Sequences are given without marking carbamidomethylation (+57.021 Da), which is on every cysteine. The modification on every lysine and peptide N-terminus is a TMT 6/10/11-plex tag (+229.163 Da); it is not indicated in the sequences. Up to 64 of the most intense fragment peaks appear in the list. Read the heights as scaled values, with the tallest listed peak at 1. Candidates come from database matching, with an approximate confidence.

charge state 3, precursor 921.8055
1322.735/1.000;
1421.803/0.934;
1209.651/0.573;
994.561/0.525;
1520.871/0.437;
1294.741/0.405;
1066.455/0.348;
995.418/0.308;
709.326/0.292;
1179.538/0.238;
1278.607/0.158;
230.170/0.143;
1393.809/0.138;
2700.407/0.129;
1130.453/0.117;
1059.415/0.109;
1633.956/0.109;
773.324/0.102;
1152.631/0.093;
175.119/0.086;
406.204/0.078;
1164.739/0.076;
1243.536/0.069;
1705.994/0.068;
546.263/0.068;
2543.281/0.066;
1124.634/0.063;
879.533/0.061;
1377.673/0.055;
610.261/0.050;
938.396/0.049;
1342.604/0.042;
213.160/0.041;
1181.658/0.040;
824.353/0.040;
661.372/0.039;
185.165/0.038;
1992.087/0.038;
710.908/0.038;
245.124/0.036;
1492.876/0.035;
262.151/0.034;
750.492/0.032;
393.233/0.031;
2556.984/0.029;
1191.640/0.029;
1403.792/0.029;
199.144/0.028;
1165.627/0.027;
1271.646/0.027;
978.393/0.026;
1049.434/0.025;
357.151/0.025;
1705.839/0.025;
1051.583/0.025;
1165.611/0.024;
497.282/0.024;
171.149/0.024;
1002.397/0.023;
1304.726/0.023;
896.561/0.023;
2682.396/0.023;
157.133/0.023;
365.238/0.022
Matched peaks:
171.15 → internal VV-CO
175.12 → y1
185.17 → internal LV-CO
199.14 → internal VV
213.16 → internal LV
230.17 → whole tag
245.12 → y2-NH3
262.15 → y2
365.24 → a1
393.23 → b1
406.20 → y4
546.26 → y6-CH4SO
610.26 → y6
709.33 → y7-CH4SO
750.49 → b2
773.32 → y7
824.35 → y8-CH4SO
879.53 → b3
938.40 → y9-CH4SO
994.56 → b4
995.42 → y10-CH4SO
1002.40 → y9
1051.58 → b5
1059.42 → y10
1066.46 → y11-CH4SO
1124.63 → a6
1130.45 → y11
1152.63 → b6
1179.54 → y12-CH4SO
1181.66 → a7
1191.64 → b7-H2O
1209.65 → b7
1243.54 → y12
1278.61 → y13-CH4SO
1294.74 → a8
1304.73 → b8-H2O
1322.74 → b8
1342.60 → y13
1377.67 → y14-CH4SO
1393.81 → a9
1403.79 → b9-H2O
1421.80 → b9
1492.88 → a10
1520.87 → b10
1633.96 → b11
1705.84 → y18-CH4SO
Putative peptide: YKEDGTGLVVLAGNDYGM[+15.9949]GSSR - almost certain, 99%
Intensity explained: 91%
Species: Staphylococcus aureus

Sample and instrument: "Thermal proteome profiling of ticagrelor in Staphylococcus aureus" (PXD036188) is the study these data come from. The sample analysed here came from Staphylococcus aureus. Sample details: tmt mix: ticagrelor doses and temperatures (2D thermal proteome profiling). Protease for the digest: trypsin. The instrument was Q Exactive.